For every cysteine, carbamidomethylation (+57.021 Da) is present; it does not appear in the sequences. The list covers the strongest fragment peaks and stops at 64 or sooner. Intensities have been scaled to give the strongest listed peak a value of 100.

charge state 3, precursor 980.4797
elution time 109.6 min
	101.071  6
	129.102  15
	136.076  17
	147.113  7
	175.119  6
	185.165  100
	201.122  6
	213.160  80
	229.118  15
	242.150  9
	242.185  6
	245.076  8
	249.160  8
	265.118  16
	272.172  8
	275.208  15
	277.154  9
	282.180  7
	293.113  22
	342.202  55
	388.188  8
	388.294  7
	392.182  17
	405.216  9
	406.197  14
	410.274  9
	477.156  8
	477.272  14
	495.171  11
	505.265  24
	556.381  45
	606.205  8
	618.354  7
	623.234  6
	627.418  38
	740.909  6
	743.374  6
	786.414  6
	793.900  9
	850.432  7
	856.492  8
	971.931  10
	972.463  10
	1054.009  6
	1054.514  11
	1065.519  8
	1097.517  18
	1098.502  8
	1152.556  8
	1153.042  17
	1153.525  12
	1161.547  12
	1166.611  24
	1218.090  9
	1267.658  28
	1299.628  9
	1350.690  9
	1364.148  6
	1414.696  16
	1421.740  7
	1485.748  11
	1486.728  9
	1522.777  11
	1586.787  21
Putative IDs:
1. IVEYLQSYDEITAM[Oxidation]TGD[Dehydrated]GVNDAPALKK	0.80
2. IVEYLQSYDEITAM[Oxidation]TGDGVND[Dehydrated]APALKK	0.05
Positional isomers that this scan does not fully resolve.
Protein match: Sarcoplasmic/endoplasmic reticulum calcium ATPase 1 (Atp2a1, Q8R429)
Observed mass: 2938.417 Da
Fragment matches, taking the likeliest candidate:
- y(1), 147.113
- y(2), 275.208
- y(3), 388.294
- y(5), 556.381
- y(6), 627.418
- y(8), 856.492
- y(12), 1166.611
- y(13), 1267.658
- y(14), 1414.696
- y(15), 1485.748
- y(15)^2, 743.374
- y(16), 1586.787
- y(16)^2, 793.900
- y(17)^2, 850.432
- y(19)^2, 972.463
- y(20)^2, 1054.009
- y(21)^2, 1097.517
- y(22)^2, 1161.547
- y(23)^2, 1218.090
- y(24)^2, 1299.628
- y(25)^2, 1364.148
- b(2), 213.160
- b(3), 342.202
- b(4), 505.265
- b(5), 618.354
- y(1)-18, 129.102
- y(15)-64, 1421.740
- y(16)-64, 1522.777
- y(21)-64^2, 1065.519
- y(22)-18^2, 1152.556
- y(22)-17^2, 1153.042
- a(2), 185.165
- a(4), 477.272
- internal VE-28, 201.122
- internal VE, 229.118
- internal LQ, 242.150
- internal LK, 242.185
- internal DE, 245.076
- internal YL-28, 249.160
- internal EY-28, 265.118
- internal YL, 277.154
- internal PAL, 282.180
- internal EY, 293.113
- internal EYL-18, 388.188
- internal VEY, 392.182
- internal YLQ, 405.216
- internal EYL, 406.197
- internal PALK, 410.274
- internal SYDE, 495.171
- immonium Q, 101.071
- immonium Y, 136.076
- y(20)^2 isotope, 1054.514

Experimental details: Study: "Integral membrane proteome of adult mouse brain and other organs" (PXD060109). Derived from Mus musculus. Experimental condition: genotype: wild type; material: skeletal muscle; extract: integral membrane fraction (carbonate-extracted); time: adult. The enzyme used for digestion was trypsin.